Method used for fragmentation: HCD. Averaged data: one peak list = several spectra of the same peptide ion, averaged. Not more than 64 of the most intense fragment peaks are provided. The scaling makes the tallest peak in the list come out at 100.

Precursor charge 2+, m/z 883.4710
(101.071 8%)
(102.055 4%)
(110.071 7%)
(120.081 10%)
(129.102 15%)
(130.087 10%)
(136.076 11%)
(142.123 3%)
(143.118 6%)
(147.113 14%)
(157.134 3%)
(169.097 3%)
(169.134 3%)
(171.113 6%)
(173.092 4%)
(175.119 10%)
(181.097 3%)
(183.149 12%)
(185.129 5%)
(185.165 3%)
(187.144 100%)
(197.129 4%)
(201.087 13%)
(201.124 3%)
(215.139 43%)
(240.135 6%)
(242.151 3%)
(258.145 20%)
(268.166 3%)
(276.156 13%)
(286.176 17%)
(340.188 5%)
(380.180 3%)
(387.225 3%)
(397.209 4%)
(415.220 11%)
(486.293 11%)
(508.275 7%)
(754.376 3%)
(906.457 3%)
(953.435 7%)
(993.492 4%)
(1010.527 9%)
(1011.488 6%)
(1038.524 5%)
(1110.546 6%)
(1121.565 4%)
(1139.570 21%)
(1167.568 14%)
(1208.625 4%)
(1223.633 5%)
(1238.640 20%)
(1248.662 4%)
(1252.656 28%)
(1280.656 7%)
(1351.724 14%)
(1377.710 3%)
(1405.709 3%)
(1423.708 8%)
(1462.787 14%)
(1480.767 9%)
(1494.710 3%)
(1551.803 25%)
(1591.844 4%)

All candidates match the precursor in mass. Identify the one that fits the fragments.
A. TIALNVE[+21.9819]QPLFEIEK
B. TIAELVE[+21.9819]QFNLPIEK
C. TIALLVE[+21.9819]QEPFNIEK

B; TIAELVE[+21.9819]QFNLPIEK. Matched b and y ions stand at 8 for A, 15 for B and 7 for C.

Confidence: 99%
Explained peaks: 101.071 (Q immonium) | 102.055 (E immonium) | 120.081 (F immonium) | 129.102 (y1-18) | 130.087 (y1-17) | 147.113 (y1) | 157.134 (int(IA-28)) | 173.092 (int(AE-28)) | 185.129 (int(IA)) | 187.144 (a2) | 197.129 (b2-18) | 201.087 (int(AE)) | 215.139 (b2) | 258.145 (y2-18) | 268.166 (b3-18) | 276.156 (y2) | 286.176 (b3) | 340.188 (int(PIE)) | 387.225 (a4) | 397.209 (b4-18) | 415.220 (b4) | 486.293 (y4) | 906.457 (b8) | 1121.565 (y9-18) | 1139.570 (y9) | 1167.568 (b10) | 1238.640 (y10) | 1252.656 (a11) | 1280.656 (b11) | 1351.724 (y11) | 1377.710 (b12) | 1480.767 (y12) | 1551.803 (y13)